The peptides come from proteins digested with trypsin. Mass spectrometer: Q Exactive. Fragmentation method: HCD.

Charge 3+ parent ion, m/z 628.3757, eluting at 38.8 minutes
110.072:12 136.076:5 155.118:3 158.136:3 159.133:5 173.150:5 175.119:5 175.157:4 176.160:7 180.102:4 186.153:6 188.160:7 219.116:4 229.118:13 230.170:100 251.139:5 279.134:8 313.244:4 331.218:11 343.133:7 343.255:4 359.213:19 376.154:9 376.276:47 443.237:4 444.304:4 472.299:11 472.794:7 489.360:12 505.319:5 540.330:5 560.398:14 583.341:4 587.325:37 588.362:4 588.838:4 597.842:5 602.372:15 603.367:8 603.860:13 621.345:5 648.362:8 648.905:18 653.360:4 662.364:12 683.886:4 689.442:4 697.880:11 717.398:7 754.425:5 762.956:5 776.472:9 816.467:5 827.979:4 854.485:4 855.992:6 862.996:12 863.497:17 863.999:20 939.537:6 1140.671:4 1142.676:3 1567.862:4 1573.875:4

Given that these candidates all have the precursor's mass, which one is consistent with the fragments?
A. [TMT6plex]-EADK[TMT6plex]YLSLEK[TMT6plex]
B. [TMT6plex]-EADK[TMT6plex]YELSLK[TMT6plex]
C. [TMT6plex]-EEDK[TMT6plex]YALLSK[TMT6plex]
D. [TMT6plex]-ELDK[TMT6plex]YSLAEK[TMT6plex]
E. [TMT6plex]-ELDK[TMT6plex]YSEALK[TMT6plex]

E; [TMT6plex]-ELDK[TMT6plex]YSEALK[TMT6plex].

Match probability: 0.99
Peak assignments: 376.28 (y1) | 489.36 (y2) | 560.40 (y3) | 689.44 (y4) | 776.47 (y5) | 939.54 (y6) | 648.91 (y7++) | 762.96 (y9++) | 359.21 (b1) | 472.30 (b2) | 587.33 (b3) | 472.79 (b4++) | 597.84 (b6++) | 662.36 (b7++) | 697.88 (b8++) | 754.43 (b9++) | 588.84 (b6-H2O++) | 653.36 (b7-H2O++) | 331.22 (a1) | 444.30 (a2) | 136.08 (Y immonium) | 230.17 (intact tag)